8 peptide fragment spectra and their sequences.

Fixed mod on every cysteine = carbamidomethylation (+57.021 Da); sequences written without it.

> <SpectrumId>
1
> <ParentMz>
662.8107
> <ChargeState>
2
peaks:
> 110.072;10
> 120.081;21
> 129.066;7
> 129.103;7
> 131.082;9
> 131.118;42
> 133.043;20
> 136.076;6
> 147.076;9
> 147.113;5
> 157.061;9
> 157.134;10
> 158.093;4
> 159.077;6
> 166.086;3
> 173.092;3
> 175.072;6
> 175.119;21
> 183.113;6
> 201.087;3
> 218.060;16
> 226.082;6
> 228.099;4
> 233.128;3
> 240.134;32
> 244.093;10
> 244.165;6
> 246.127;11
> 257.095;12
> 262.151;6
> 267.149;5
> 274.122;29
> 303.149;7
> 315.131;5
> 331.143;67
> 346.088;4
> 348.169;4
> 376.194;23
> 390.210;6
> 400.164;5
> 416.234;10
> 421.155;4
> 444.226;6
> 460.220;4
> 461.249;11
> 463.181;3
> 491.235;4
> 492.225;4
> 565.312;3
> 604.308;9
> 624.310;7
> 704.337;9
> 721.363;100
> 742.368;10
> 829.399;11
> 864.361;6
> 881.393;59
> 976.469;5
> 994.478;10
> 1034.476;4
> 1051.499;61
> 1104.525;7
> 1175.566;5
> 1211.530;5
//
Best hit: LCGLCPYAQSR
Match confidence: 0.99
Elemental formula: C55H89N17O17S2
Precursor error: +0.4 ppm
Share of listed intensity explained: 59%
Bonds covered: 10 of 10
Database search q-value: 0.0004
Peak identities:
imm. C(cam): 133.043
imm. Y: 136.076
y1-NH3: 158.093
y1: 175.119
internal CG: 218.060
a2: 246.127
y2: 262.151
b2: 274.122
a3: 303.149
b3: 331.143
y3: 390.210
a4: 416.234
internal CPY: 421.155
b4: 444.226
internal PYAQ: 460.220
y4: 461.249
y5: 624.310
y6-NH3: 704.337
y6: 721.363
y7: 881.393
y8-H2O: 976.469
y8: 994.478
y9-NH3: 1034.476
y9: 1051.499
y10: 1211.530

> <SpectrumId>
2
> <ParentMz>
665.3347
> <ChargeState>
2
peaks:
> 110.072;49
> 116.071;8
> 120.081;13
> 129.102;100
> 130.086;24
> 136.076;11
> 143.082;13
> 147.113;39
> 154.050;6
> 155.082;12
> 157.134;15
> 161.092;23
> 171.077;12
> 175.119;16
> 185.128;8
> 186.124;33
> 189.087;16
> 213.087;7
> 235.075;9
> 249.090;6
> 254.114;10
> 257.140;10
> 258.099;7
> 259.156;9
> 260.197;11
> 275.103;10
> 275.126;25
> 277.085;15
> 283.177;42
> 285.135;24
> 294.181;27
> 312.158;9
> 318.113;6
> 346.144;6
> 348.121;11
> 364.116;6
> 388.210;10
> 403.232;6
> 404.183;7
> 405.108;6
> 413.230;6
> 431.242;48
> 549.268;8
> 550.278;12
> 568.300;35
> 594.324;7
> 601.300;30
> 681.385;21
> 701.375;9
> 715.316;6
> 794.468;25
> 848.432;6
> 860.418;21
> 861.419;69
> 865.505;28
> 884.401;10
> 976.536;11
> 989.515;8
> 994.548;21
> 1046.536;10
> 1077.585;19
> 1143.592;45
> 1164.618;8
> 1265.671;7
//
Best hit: TSM[+15.9949]EALIHHFK
Match confidence: 0.99
Elemental formula: C59H92N16O17S
Precursor error: +0.1 ppm
Share of listed intensity explained: 49%
Bonds covered: 9 of 10
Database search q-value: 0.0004
Peak identities:
imm. H: 110.072
imm. F: 120.081
y1-H2O: 129.102
y1-NH3: 130.086
y1: 147.113
a2: 161.092
b2-H2O: 171.077
b2: 189.087
y2: 294.181
b3-H2O: 318.113
internal M[+15.9949]EA: 348.121
internal SM[+15.9949]E: 364.116
internal IHH: 388.210
y3-H2O: 413.230
y3: 431.242
y4: 568.300
y5: 681.385
y6: 794.468
y7: 865.505
y8-H2O: 976.536
y8: 994.548
y9-CH4SO: 1077.585
y10-CH4SO: 1164.618

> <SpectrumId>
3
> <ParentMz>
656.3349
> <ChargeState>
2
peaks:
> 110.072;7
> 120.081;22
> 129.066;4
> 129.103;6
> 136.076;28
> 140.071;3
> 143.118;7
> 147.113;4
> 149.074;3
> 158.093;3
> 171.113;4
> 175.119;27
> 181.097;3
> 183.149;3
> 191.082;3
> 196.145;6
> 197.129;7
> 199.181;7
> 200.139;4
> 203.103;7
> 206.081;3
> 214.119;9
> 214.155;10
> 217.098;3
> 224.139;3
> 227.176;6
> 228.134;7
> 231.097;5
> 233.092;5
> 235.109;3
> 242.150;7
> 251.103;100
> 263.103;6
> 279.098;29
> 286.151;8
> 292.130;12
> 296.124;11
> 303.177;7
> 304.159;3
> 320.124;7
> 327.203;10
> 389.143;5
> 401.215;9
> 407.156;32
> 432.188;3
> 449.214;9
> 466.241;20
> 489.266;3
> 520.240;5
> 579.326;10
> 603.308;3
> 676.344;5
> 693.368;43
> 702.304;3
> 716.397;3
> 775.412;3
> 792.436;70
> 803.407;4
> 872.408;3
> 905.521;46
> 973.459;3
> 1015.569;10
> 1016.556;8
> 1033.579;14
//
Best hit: FDGYLLNVENK
Match confidence: 0.90
Elemental formula: C60H90N14O19
Precursor error: +3.5 ppm
Share of listed intensity explained: 13%
Bonds covered: 6 of 10
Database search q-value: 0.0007
Peak identities:
imm. F: 120.081
y1-H2O: 129.103
imm. Y: 136.076
y1: 147.113
a2: 235.109
b2: 263.103
a3: 292.130
b3: 320.124
y4: 489.266
y5: 603.308
y6: 716.397

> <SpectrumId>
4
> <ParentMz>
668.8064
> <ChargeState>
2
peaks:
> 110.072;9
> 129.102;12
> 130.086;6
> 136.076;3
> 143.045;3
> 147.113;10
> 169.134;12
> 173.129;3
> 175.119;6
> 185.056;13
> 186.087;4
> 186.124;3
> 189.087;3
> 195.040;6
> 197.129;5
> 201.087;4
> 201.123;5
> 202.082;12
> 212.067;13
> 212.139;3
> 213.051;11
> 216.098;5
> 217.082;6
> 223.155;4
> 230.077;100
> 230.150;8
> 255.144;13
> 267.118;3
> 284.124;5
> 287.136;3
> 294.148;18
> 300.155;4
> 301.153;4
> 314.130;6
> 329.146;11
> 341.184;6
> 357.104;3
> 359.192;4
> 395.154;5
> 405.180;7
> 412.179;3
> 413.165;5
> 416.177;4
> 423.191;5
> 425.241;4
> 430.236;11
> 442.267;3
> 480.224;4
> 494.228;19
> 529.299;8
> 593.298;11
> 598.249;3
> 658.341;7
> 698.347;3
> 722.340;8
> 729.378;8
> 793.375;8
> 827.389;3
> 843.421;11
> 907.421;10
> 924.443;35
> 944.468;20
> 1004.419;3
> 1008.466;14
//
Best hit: DNVTNAEVAEM[+15.9949]K
Match confidence: 0.99
Elemental formula: C53H89N15O23S
Precursor error: +0.4 ppm
Share of listed intensity explained: 68%
Bonds covered: 10 of 11
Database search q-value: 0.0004
Peak identities:
y1-H2O: 129.102
y1-NH3: 130.086
y1: 147.113
internal VT-CO: 173.129
internal NA: 186.087
internal AE: 201.087
internal VT: 201.123
a2: 202.082
b2-H2O: 212.067
b2-NH3: 213.051
internal TN: 216.098
b2: 230.077
y2-CH4SO: 230.150
internal TNA: 287.136
y2: 294.148
internal AEV: 300.155
a3: 301.153
b3: 329.146
y3-CH4SO: 359.192
y3-H2O: 405.180
b4-H2O: 412.179
b4-NH3: 413.165
internal TNAE: 416.177
y3: 423.191
y4: 494.228
y5-CH4SO: 529.299
y5: 593.298
b6-NH3: 598.249
y6-CH4SO: 658.341
y6: 722.340
y7-CH4SO: 729.378
y7: 793.375
y8-CH4SO: 843.421
y8: 907.421
y9-CH4SO: 944.468
y9: 1008.466

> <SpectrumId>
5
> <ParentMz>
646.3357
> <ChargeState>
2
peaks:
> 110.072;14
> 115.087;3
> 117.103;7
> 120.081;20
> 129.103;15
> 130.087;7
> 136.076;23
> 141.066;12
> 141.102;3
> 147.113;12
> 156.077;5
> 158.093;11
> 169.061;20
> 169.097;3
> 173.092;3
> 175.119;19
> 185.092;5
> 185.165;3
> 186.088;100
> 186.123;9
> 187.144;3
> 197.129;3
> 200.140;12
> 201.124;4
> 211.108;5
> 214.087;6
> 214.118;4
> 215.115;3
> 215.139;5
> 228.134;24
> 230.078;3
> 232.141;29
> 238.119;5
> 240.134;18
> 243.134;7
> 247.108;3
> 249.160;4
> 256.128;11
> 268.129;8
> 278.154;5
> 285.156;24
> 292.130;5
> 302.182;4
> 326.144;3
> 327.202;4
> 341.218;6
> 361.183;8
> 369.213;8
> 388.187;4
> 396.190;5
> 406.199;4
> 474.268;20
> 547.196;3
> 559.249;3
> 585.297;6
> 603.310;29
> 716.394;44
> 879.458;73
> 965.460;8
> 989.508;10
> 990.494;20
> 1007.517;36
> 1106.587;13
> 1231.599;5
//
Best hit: ANVQYIELEGR
Match confidence: 0.99
Elemental formula: C56H90N16O19
Precursor error: +0.0 ppm
Share of listed intensity explained: 72%
Bonds covered: 9 of 10
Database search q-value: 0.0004
From protein: Cleavage and polyadenylation specificity factor subunit 2 (LOC118275421, A0A9R0DDK4)
Residues: 525-535
Peak identities:
imm. Y: 136.076
a2: 158.093
b2-NH3: 169.061
y1: 175.119
b2: 186.088
internal NV-CO: 186.123
internal VQ-CO: 200.140
internal NV: 214.118
y2-NH3: 215.115
internal IE-CO: 215.139
internal VQ: 228.134
y2: 232.141
internal IE: 243.134
b3-NH3: 268.129
b3: 285.156
internal QY: 292.130
y3: 361.183
internal YIE-H2O: 388.187
b4-NH3: 396.190
internal YIE: 406.199
y4: 474.268
b5-NH3: 559.249
y5-H2O: 585.297
y5: 603.310
y6: 716.394
y7: 879.458
y8-H2O: 989.508
y8-NH3: 990.494
y8: 1007.517
y9: 1106.587

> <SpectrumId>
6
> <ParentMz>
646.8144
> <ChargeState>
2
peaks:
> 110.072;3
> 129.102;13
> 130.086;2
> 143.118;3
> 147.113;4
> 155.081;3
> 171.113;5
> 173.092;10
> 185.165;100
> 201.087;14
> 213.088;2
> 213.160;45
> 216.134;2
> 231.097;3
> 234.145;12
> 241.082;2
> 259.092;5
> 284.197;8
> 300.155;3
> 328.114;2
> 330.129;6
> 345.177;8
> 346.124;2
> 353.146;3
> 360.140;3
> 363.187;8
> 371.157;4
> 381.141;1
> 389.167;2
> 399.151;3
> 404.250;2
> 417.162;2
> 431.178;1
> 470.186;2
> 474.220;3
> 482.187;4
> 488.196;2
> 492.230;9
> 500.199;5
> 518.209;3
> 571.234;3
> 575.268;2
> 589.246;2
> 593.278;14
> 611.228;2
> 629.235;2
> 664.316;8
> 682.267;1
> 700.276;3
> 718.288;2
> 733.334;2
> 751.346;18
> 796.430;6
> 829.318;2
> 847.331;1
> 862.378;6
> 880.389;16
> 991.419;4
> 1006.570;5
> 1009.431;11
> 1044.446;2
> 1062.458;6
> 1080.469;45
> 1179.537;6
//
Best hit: IVAEESATEESK
Match confidence: 0.99
Elemental formula: C53H89N13O24
Precursor error: -0.1 ppm
Share of listed intensity explained: 87%
Bonds covered: 11 of 11
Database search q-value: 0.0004
Peak identities:
y1-H2O: 129.102
y1-NH3: 130.086
internal VA-CO: 143.118
y1: 147.113
internal AT-H2O: 155.081
internal VA: 171.113
internal AT: 173.092
a2: 185.165
internal AE: 201.087
internal TE-H2O: 213.088
b2: 213.160
y2-H2O: 216.134
internal TE: 231.097
y2: 234.145
internal EE-H2O: 241.082
internal EE: 259.092
b3: 284.197
internal VAE: 300.155
internal EES-H2O: 328.114
internal AEE: 330.129
y3-H2O: 345.177
internal EES: 346.124
internal TEE: 360.140
y3: 363.187
internal ESAT: 389.167
internal AEES: 417.162
internal ATEE: 431.178
y4-H2O: 474.220
y4: 492.230
y5-H2O: 575.268
y5: 593.278
y6: 664.316
y7-H2O: 733.334
y7: 751.346
y8-H2O: 862.378
y8: 880.389
y9-H2O: 991.419
y9: 1009.431
y10-H2O: 1062.458
y10: 1080.469
y11: 1179.537

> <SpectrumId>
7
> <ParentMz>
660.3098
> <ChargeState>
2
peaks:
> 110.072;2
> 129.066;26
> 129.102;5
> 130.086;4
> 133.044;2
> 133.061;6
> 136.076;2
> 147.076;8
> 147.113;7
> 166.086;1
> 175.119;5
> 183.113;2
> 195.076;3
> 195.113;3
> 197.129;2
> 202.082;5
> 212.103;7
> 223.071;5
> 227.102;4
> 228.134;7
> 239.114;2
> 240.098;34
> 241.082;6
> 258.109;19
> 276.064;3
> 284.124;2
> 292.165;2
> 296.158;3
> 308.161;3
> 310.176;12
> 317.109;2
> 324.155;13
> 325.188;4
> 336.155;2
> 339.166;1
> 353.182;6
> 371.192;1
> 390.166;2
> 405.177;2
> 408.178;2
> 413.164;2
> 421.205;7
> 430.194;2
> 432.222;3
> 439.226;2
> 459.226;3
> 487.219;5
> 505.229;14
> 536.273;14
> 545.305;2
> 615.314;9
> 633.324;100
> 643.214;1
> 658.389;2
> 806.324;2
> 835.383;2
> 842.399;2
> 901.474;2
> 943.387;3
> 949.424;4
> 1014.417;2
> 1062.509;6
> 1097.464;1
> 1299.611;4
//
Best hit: EQLNSDPPEYK
Match confidence: 0.99
Elemental formula: C57H86N14O22
Precursor error: +0.7 ppm
Share of listed intensity explained: 68%
Bonds covered: 7 of 10
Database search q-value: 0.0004
From protein: SFRICE_001244 (LOC118271247, A0A2H1V8B2)
Residues: 116-126
Peak identities:
y1-H2O: 129.102
y1-NH3: 130.086
imm. Y: 136.076
y1: 147.113
internal PP: 195.113
internal NS: 202.082
internal PE: 227.102
internal LN: 228.134
b2-H2O: 240.098
b2-NH3: 241.082
b2: 258.109
y2-H2O: 292.165
y5-H2O^2+: 308.161
y2: 310.176
internal NSD: 317.109
internal PPE: 324.155
b3-H2O: 353.182
b3: 371.192
internal PEY: 390.166
y3-H2O: 421.205
internal LNSD: 430.194
internal PPEY: 487.219
y4: 536.273
y5-H2O: 615.314
y5: 633.324
y7: 835.383
y8: 949.424
y9: 1062.509

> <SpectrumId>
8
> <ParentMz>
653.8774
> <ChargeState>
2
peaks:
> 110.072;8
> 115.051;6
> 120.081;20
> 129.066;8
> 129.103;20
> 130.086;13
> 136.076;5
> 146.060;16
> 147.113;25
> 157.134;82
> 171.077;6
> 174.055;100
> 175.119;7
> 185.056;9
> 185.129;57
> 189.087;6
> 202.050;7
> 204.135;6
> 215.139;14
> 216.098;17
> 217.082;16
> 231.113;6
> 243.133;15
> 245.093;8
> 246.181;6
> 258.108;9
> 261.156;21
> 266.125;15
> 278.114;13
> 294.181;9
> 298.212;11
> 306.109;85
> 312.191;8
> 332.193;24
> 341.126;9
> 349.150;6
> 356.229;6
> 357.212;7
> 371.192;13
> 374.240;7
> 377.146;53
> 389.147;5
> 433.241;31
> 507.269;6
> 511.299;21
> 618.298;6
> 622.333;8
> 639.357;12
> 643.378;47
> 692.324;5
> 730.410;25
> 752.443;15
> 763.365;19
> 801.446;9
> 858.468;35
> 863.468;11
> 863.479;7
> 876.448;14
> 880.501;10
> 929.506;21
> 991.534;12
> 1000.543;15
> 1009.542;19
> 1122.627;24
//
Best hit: AILEQIQHQVK
Match confidence: 0.99
Elemental formula: C58H99N17O17
Precursor error: -0.2 ppm
Share of listed intensity explained: 34%
Bonds covered: 9 of 10
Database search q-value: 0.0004
Peak identities:
imm. H: 110.072
y1-H2O: 129.103
y1-NH3: 130.086
y1: 147.113
a2: 157.134
b2: 185.129
y2: 246.181
b3: 298.212
y3-H2O: 356.229
y3-NH3: 357.212
internal LEQ: 371.192
y3: 374.240
internal QIQH: 507.269
y4: 511.299
y5-NH3: 622.333
y5: 639.357
y6: 752.443
y7-NH3: 863.479
y7: 880.501
y8-H2O: 991.534
y8: 1009.542
y9: 1122.627

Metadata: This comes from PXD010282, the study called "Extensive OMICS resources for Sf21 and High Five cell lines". Organisms in this study: Spodoptera frugiperda and Trichoplusia ni. The proteins underwent trypsin digestion. Fragments with a clear isotope pattern were recalculated as singly charged ions.